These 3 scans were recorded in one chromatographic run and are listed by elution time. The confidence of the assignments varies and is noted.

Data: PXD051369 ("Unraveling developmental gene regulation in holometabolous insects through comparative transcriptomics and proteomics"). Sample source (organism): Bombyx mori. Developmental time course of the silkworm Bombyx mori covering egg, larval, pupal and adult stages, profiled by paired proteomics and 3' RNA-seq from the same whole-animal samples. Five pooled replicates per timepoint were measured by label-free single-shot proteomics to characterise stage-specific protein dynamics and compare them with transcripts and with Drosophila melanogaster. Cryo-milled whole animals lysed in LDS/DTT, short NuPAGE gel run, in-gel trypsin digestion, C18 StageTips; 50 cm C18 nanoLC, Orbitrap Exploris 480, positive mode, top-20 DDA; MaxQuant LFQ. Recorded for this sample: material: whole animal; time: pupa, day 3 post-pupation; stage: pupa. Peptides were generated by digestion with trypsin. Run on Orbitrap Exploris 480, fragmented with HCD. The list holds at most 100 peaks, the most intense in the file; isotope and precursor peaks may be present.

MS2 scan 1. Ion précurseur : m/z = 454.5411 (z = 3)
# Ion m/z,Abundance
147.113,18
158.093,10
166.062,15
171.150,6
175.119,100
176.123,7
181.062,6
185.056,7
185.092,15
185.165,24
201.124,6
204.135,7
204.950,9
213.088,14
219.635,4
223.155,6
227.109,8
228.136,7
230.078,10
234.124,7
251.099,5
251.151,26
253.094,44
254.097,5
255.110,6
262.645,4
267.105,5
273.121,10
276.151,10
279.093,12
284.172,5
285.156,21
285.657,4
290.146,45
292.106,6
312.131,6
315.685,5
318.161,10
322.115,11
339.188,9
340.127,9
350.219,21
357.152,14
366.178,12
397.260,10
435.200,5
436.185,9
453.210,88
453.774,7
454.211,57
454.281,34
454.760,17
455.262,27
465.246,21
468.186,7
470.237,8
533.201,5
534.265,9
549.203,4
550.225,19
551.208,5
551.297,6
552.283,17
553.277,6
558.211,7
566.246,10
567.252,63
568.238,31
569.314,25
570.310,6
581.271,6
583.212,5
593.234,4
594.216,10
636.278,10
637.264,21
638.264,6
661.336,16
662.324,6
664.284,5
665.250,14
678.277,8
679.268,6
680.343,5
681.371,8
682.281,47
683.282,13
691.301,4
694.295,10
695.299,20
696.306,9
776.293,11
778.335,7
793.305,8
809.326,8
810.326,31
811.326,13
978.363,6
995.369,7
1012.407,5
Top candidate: VIHDSQN(+0.98)NYDR
Confidence: 65%
Also possible: VIHDSQNN(+0.98)YDR (30%)
Ions assigned, taking the likeliest candidate: y1-NH3 at 158.093, y1 at 175.119, y1 isotope at 176.123, a2 at 185.165, IH-CO internal at 223.155, y3 2+ at 227.109, N(+0.98)N internal at 230.078, IH internal at 251.151, HD internal at 253.094, HD internal isotope at 254.097, y2-NH3 at 273.121, y2 at 290.146, HDS-H2O internal at 322.115, HDS internal at 340.127, b3 at 350.219, IHD internal at 366.178, y3-H2O at 435.200, y3-NH3 at 436.185, IHDS internal at 453.210, IHDS internal isotope at 454.211, b4 at 465.246, HDSQ internal at 468.186, b5-H2O at 534.265, y4-NH3 at 550.225, b5 at 552.283, y4 at 567.252, b6-H2O at 662.324, y5-NH3 at 665.250, b6 at 680.343, y5 at 682.281, y5 isotope at 683.282, b7-NH3 at 778.335, y6-NH3 at 793.305, y8-NH3 at 995.369, y8 at 1012.407

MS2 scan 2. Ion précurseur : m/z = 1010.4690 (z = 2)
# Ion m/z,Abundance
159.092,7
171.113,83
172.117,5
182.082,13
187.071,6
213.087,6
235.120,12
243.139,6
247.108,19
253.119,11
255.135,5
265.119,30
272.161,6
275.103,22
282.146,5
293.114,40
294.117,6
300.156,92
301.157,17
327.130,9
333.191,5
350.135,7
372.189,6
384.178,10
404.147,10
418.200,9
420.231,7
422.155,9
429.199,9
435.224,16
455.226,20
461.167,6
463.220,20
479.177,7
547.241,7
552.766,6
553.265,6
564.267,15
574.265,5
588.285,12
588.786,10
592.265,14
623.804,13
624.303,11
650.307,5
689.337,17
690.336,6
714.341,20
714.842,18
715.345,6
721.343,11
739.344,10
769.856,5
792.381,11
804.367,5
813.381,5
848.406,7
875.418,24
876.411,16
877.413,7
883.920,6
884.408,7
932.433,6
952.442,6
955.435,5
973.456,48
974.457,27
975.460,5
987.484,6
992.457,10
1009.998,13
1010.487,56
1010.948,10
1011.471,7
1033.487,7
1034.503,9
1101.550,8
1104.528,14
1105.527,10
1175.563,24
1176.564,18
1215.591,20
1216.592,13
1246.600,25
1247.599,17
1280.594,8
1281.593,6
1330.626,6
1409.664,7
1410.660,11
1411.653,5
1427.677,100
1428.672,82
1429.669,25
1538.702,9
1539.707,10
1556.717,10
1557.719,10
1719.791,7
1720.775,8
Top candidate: GIEYEPDNKPHWGTAAAY via the M+1 peak
Confidence: 99%
Residues the ladder does not order: G1-I2, P10-H11, G13-A16
Ions assigned: W immonium at 159.092, b2 at 171.113, b2 isotope at 172.117, y1 at 182.082, PD internal at 213.087, PH internal at 235.120, y2 at 253.119, EY-CO internal at 265.119, a3 at 272.161, EY-H2O internal at 275.103, b3-H2O at 282.146, EY internal at 293.114, EY internal isotope at 294.117, b3 at 300.156, b3 isotope at 301.157, PDN internal at 327.130, EYE-H2O internal at 404.147, EYE internal at 422.155, a4 at 435.224, PDNK internal at 455.226, b4 at 463.220, y6 at 553.265, a5 at 564.267, b5 at 592.265, PHWGTA internal at 650.307, PDNKPH internal at 689.337, PDNKPH internal isotope at 690.336, y13 2+ at 714.341, y13 2+ isotope at 714.842, y13 2+ 2nd isotope at 715.345, y7 at 739.344, y14-H2O 2+ at 769.856, b14-NH3 2+ at 804.367, b16 2+ at 883.920, y9 at 973.456, y9 isotope at 974.457, y9 2nd isotope at 975.460, y10 at 1101.550, y11 at 1215.591, y11 isotope at 1216.592, b11 at 1280.594, b11 isotope at 1281.593, y12 at 1330.626, y13-H2O at 1409.664, y13-NH3 at 1410.660, y13-NH3 isotope at 1411.653, y13 at 1427.677, y13 isotope at 1428.672, y13 2nd isotope at 1429.669, y14-H2O at 1538.702, y14-H2O isotope at 1539.707, y14 at 1556.717, y14 isotope at 1557.719, y15 at 1719.791

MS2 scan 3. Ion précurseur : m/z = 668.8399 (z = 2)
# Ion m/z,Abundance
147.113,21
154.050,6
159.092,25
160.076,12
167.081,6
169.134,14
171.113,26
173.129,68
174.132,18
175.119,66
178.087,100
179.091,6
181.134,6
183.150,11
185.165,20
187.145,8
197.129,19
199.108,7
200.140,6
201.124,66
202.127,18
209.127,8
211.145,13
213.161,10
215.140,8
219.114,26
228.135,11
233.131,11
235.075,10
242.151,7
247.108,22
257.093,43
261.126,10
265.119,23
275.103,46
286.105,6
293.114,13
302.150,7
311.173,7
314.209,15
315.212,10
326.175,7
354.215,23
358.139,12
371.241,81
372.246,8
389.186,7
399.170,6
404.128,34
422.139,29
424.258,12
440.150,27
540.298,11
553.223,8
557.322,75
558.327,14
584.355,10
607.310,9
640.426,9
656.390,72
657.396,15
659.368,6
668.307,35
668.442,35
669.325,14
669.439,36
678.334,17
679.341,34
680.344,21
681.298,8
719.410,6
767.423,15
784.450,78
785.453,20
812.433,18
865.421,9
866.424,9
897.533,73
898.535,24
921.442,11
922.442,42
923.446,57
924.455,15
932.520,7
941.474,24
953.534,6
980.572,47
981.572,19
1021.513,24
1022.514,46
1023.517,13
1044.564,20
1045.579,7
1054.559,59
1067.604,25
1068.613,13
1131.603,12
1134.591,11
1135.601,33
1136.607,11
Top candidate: (+42.01)-YSM(+15.99)LQVWPVR
Confidence: 90%
Residues the ladder does not order: P8-V9
Ions assigned: W immonium at 159.092, PV-CO internal at 169.134, y1 at 175.119, a1 at 178.087, a1 isotope at 179.091, PV internal at 197.129, QV-CO internal at 200.140, QV internal at 228.135, M(+15.99)L-CO internal at 233.131, SM(+15.99) internal at 235.075, LQ internal at 242.151, M(+15.99)L internal at 261.126, a2 at 265.119, b2-H2O at 275.103, b2 at 293.114, y3-NH3 at 354.215, y3 at 371.241, y3 isotope at 372.246, M(+15.99)LQ internal at 389.186, b3-H2O at 422.139, b3 at 440.150, y4-NH3 at 540.298, y4 at 557.322, y4 isotope at 558.327, y5 at 656.390, y5 isotope at 657.396, b5 at 681.298, y6-NH3 at 767.423, y6 at 784.450, y6 isotope at 785.453, y7 at 897.533, y7 isotope at 898.535, y8-CH4SO at 980.572, y8-CH4SO isotope at 981.572, y8 at 1044.564, y9-CH4SO at 1067.604, y9-CH4SO isotope at 1068.613, y9 at 1131.603